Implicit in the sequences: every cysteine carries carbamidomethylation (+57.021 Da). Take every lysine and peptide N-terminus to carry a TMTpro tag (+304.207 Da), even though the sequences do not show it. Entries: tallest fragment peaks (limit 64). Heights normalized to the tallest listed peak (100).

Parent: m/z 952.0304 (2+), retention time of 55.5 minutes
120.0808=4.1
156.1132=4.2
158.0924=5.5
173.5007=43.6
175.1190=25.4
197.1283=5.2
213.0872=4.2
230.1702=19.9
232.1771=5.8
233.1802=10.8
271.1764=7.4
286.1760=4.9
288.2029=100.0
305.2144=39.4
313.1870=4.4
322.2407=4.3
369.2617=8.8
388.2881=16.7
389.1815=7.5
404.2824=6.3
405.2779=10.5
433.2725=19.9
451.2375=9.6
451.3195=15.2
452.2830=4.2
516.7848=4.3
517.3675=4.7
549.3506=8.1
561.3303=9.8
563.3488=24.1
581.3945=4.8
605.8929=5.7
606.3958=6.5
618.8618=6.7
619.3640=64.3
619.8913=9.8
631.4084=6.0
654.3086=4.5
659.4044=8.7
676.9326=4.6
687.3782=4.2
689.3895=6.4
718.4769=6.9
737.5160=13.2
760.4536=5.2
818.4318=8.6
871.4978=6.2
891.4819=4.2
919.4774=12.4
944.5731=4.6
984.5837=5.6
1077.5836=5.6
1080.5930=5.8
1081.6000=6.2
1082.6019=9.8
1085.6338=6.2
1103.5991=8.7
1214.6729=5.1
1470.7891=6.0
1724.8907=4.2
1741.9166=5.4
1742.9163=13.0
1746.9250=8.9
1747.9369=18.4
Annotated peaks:
158.0924	y1-NH3
175.1190	y1
271.1764	y2-NH3
286.1760	internal TLA
288.2029	y2
305.2144	cleaved tag
313.1870	internal ALQ
405.2779	a1
433.2725	b1
561.3303	b2
687.3782	y6
689.3895	b3
818.4318	b4
871.4978	y8
891.4819	a5
919.4774	b5
984.5837	y9
1085.6338	y10
1103.5991	b7
1214.6729	y11
1470.7891	y13
Shortlist:
1) QQQETLALQVGDLR, very strong
Elemental formula: C75[13C]7H140N22[15N]2O27; Mass error: -1.7 ppm; Explained intensity: 41%; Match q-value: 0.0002; Protein match: TATA element modulatory factor 1 (Tmf1, A0A0G2JZ48); Position in protein: 706-719; Protein's organism: Rattus norvegicus; Observed mass: 1902.046 Da; Order not fixed by the main ion series: Q9-D12

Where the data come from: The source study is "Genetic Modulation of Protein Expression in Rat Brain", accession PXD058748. Species of origin: Rattus norvegicus. Sample conditions: material: whole brain. The peptides result from digestion with trypsin. Instrument: Orbitrap Fusion; fragmentation: HCD.